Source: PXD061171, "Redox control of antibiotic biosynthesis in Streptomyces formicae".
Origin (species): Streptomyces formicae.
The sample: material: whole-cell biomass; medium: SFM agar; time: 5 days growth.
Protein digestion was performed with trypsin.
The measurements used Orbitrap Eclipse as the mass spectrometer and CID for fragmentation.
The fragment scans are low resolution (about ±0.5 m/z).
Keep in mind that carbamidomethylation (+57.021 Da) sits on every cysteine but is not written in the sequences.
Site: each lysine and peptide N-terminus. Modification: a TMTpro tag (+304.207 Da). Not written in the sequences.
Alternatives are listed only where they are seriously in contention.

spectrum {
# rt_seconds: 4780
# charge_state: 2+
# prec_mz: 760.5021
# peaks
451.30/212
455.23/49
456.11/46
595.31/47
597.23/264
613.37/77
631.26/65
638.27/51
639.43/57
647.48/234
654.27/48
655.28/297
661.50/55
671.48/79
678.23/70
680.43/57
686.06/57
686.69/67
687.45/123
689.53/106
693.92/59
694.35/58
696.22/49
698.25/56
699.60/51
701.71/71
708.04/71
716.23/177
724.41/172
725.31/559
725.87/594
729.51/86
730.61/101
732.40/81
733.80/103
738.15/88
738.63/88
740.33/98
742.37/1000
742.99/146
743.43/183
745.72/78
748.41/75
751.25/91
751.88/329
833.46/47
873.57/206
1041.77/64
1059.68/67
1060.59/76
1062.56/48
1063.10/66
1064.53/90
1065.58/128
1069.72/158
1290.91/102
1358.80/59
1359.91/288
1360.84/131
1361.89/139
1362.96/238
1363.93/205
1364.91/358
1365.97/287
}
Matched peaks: y1 (451.30), y3 (647.48), b3 (687.45), prec-18^2 (751.88), y4 (833.46), b4 (873.57), y6 (1059.68), b6 (1069.72)
Interpretation: RLLWPVK
Chance of being right: 0.90
Other possibilities: nothing close
Modified residues: only the fixed ones | Monoisotopic mass: 1518.9895 Da | Explained intensity: 15% | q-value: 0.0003 | Measured neutral mass: 1518.990 Da | Order not fixed by the main ion series: P5-V6